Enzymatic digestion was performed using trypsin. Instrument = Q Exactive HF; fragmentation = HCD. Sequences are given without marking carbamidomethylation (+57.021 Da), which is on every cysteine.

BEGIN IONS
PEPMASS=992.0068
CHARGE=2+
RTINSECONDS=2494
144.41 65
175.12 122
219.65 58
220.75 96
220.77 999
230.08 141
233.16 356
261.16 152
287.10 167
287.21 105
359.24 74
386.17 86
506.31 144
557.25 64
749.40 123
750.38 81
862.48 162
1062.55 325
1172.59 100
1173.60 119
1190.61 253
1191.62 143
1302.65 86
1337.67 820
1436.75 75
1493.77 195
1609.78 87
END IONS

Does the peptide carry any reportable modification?
The answer is no.

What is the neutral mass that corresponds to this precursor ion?
Multiplying (m/z − 1.00728) by 2 gives a neutral mass of 1981.999 Da.

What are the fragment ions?
ion	m/z
y1	175.12
int. ND	230.08
a2	233.16
b2	261.16
int. NDG	287.10
y3	359.24
int. NDGV	386.17
y4	506.31
y6	749.40
y7	862.48
y9	1062.55
y10-18	1172.59
y10-17	1173.60
y10	1190.61
y11	1337.67
y12	1436.75
y13	1493.77

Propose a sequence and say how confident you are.
  FINDGVFQAELNEFLAR	very high, 99%

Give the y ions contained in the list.
y1, y3, y4, y6, y7, y9, y10, y11, y12 and y13.

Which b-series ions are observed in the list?
b2.

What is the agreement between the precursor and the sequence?
Since the calculated m/z is 992.0022, the error works out to +4.7 ppm.

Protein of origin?
40S ribosomal protein S3 (PF3D7_1465900, Q8IKH8), residues 11 to 27.